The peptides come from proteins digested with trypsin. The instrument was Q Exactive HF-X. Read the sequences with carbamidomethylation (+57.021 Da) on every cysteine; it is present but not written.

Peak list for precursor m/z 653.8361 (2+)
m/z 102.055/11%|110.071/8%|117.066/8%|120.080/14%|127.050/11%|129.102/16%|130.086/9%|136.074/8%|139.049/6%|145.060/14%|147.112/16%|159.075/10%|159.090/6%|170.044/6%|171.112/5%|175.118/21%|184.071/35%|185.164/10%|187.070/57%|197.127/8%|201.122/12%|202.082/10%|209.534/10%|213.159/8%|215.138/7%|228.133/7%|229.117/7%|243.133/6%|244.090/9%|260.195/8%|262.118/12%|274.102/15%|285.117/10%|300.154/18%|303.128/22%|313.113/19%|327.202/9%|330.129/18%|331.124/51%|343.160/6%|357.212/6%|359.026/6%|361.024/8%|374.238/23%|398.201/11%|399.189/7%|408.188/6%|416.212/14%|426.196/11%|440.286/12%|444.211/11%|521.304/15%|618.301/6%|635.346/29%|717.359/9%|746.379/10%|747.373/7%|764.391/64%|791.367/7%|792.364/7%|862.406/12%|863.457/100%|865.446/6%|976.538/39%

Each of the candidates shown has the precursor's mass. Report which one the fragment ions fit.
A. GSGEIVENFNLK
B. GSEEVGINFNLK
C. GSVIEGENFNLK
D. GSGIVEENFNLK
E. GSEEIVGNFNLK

(A)
Counting the matched b and y ions gives 12 for A, 7 for B, 8 for C, 8 for D and 7 for E.

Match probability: 99%
Fragment matches: 102.055 -> imm(E); 117.066 -> a2; 120.080 -> imm(F); 127.050 -> b2-H2O; 129.102 -> y1-H2O; 130.086 -> y1-NH3; 145.060 -> b2; 147.112 -> y1; 159.075 -> internal-GE-CO; 184.071 -> b3-H2O; 185.164 -> internal-IV-CO; 187.070 -> internal-GE; 201.122 -> internal-VE-CO; 202.082 -> b3; 213.159 -> internal-IV; 215.138 -> internal-EI-CO; 228.133 -> internal-NL; 229.117 -> internal-VE; 243.133 -> internal-EI; 244.090 -> internal-EN; 260.195 -> y2; 262.118 -> internal-NF; 274.102 -> internal-SGE; 300.154 -> internal-GEI; 303.128 -> a4; 313.113 -> b4-H2O; 331.124 -> b4; 343.160 -> internal-VEN; 357.212 -> y3-NH3; 374.238 -> y3; 416.212 -> a5; 426.196 -> b5-H2O; 444.211 -> b5; 521.304 -> y4; 635.346 -> y5; 746.379 -> y6-H2O; 747.373 -> y6-NH3; 764.391 -> y6; 863.457 -> y7; 976.538 -> y8